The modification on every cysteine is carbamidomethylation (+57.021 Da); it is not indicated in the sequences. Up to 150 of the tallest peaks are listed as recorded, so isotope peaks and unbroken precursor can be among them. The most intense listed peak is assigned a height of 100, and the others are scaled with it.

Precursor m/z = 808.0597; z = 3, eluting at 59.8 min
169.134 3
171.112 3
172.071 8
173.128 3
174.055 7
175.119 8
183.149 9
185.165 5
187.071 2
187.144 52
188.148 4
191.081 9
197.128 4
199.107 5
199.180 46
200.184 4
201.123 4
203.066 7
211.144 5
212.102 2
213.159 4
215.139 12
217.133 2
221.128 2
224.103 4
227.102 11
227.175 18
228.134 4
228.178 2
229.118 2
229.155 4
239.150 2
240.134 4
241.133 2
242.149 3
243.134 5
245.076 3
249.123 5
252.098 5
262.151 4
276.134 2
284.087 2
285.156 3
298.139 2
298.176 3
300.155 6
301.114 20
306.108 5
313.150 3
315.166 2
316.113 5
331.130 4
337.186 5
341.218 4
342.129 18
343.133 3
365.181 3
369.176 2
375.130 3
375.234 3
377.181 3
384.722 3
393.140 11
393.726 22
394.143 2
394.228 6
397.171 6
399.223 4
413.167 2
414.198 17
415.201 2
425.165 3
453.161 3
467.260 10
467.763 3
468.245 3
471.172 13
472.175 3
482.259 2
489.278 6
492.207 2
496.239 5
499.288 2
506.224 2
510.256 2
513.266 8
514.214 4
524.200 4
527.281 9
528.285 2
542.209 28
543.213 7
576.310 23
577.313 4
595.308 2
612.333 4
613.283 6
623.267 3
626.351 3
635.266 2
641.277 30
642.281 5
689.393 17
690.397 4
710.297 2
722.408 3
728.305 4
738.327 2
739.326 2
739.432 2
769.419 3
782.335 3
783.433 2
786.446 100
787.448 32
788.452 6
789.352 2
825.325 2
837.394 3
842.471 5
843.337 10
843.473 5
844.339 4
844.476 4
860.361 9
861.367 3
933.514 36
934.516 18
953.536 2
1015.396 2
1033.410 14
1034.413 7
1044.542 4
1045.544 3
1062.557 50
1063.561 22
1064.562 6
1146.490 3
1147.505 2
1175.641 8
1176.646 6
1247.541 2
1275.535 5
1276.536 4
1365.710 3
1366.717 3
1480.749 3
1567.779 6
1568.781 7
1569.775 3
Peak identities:
y(1): 175.119
y(2): 262.151
y(3): 375.234
y(4): 489.278
y(5): 576.310
y(6): 689.393
y(7): 786.446
y(7)++: 393.726
y(8): 933.514
y(8)++: 467.260
y(9): 1062.557
y(10): 1175.641
y(11): 1365.710
y(12): 1480.749
y(13): 1567.779
b(2): 215.139
b(11): 1247.541
y(7)-NH3: 769.419
y(7)-H2O++: 384.722
y(9)-H2O: 1044.542
b(2)-H2O: 197.128
b(7)-H2O: 738.327
b(8)-H2O: 837.394
a(2): 187.144
int(AV): 171.112
int(LS-CO): 173.128
int(IP-CO): 183.149
int(PE-CO): 199.107
int(LS): 201.123
int(SD): 203.066
int(IP): 211.144
int(PE): 227.102
int(NL): 228.134
int(IE): 243.134
int(ED): 245.076
int(PLS): 298.176
int(EAV): 300.155
int(DW[Trp->Kynurenin]): 306.108
int(LSN): 315.166
int(DEA): 316.113
int(PED): 342.129
int(SDW[Trp->Kynurenin]-H2O): 375.130
int(SDW[Trp->Kynurenin]): 393.140
int(PEDE): 471.172
int(VSDW[Trp->Kynurenin]): 492.207
int(SDW[Trp->Kynurenin]I): 506.224
int(PEDEA): 542.209
int(PLSNLS): 612.333
int(PEDEAV): 641.277
a(2) 13C: 188.148
int(PED) 13C: 343.133
int(SDW[Trp->Kynurenin]) 13C: 394.143
y(7)++ 13C: 394.228
y(8)++ 13C: 467.763
int(PEDE) 13C: 472.175
int(PEDEA) 13C: 543.213
y(5) 13C: 577.313
int(PEDEAV) 13C: 642.281
y(6) 13C: 690.397
b(7)-H2O 13C: 739.326
y(7) 13C: 787.448
y(7) 13C2: 788.452
y(8) 13C: 934.516
y(9)-H2O 13C: 1045.544
y(9) 13C: 1063.561
y(9) 13C2: 1064.562
y(10) 13C: 1176.646
y(11) 13C: 1366.717
y(13) 13C: 1568.781
y(13) 13C2: 1569.775
Candidate sequences:
- TIPEDEAVSDW[Trp->Kynurenin]IEFPLSNLSR (90%)
Modified residues: oxidation to kynurenine on W11 | Molecular formula: C107H164N26O38 | Theoretical neutral mass: 2421.1700 Da | Precursor mass error: -5.2 ppm | Matched intensity: 65% | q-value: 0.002 | From protein: Transcription termination/antitermination protein NusA (nusA, B5Y929) | Protein positions: 78-98 | Species: Coprothermobacter proteolyticus | Measured neutral mass: 2421.157 Da | Residues whose order the peaks leave open: T1-I2, P3-V8

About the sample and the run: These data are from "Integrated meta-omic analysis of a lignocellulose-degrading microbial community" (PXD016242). Experimental condition: organism: SEM1b microbial consortium (Ruminiclostridium thermocellum, Coprothermobacter proteolyticus, Methanothermobacter thermautotrophicus and others); material: cells from culture; medium: spruce cellulose medium; time: 13 h. Digested with trypsin. Measured on Q Exactive (HCD).